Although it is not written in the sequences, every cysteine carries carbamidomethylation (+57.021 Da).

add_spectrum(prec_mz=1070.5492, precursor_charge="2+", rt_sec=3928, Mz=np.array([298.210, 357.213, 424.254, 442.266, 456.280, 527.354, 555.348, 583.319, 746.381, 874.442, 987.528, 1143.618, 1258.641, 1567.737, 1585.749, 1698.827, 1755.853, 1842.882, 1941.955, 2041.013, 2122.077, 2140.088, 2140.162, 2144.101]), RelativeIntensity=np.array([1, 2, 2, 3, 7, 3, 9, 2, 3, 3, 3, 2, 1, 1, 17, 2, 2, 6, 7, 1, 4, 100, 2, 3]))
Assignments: 298.210 -> b3, 357.213 -> internal-VSGL, 424.254 -> b5-H2O, 442.266 -> b5, 527.354 -> a6, 555.348 -> b6, 583.319 -> y5, 746.381 -> y6, 874.442 -> y7, 987.528 -> y8, 1143.618 -> y10, 1258.641 -> y11, 1567.737 -> y14-H2O, 1585.749 -> y14, 1698.827 -> y15, 1755.853 -> y16, 1842.882 -> y17, 1941.955 -> y18, 2041.013 -> y19, 2140.088 -> precursor
Best candidate: VVVSGLPDDDGVIQYGHELK
Assignment confidence: 0.99
PTMs: none
Formula: C95H150N24O32
Monoisotopic mass: 2139.0848 Da
Precursor error: -0.4 ppm
Intensity explained: 92%
Backbone bonds with an ion: 12 of 19
Neutral mass: 2139.084 Da

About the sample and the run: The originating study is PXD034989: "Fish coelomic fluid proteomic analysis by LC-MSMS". Proteolysis was carried out with trypsin. Data were collected on timsTOF Pro.